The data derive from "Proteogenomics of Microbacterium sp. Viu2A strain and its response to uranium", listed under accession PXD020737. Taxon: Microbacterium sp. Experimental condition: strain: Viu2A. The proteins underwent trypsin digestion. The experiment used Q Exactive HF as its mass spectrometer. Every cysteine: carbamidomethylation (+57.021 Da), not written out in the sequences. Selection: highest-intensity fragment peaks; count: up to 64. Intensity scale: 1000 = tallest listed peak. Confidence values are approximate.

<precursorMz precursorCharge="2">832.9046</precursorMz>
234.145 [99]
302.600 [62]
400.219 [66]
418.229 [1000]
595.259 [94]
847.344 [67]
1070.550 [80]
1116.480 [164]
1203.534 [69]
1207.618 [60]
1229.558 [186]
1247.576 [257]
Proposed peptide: NANSAHHDSVTLPSSK
Probability correct: 0.90
Formula: C68H109N23O26 | Explained intensity: 94% | Bonds covered: 5 of 15 | From protein: Small ribosomal subunit protein uS8 (rpsH, A0A4Y4B6G3) | Neutral mass: 1663.795 Da
Peak assignments:
234.145 [99] [y2]
302.600 [62] [unassigned]
400.219 [66] [y4-H2O]
418.229 [1000] [y4]
595.259 [94] [b6]
847.344 [67] [b8]
1070.550 [80] [y10]
1116.480 [164] [b11-H2O]
1203.534 [69] [unassigned]
1207.618 [60] [y11]
1229.558 [186] [b12-H2O]
1247.576 [257] [b12]